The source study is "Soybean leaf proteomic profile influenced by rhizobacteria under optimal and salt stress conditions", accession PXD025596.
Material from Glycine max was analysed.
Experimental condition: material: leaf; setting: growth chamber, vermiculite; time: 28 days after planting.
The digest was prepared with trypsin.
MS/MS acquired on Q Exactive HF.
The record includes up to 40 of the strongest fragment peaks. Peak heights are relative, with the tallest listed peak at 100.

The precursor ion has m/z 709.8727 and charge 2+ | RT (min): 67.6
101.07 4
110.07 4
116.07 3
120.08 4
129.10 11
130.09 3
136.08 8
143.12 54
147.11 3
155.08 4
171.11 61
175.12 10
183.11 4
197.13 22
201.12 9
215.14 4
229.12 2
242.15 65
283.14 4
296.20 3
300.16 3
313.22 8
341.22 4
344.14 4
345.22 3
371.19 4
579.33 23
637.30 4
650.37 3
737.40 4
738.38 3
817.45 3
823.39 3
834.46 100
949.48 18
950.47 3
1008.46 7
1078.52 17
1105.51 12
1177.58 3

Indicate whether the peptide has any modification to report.
None.

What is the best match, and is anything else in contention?
1. GLAVEDPSAPHGLR	99%

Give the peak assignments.
110.07 → Imm-H
143.12 → a2
171.11 → b2
175.12 → y1
201.12 → VE-CO internal
229.12 → VE internal
242.15 → b3
300.16 → AVE internal
313.22 → a4
341.22 → b4
344.14 → VED internal
345.22 → y3
579.33 → y5
650.37 → y6
737.40 → y7
834.46 → y8
949.48 → y9
1078.52 → y10
1177.58 → y11

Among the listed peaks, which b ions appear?
b2, b3 and b4.

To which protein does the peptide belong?
Lipoxygenase (VLXC, A0A0R0IYE6), residues 610 to 623.

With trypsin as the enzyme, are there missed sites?
None were missed.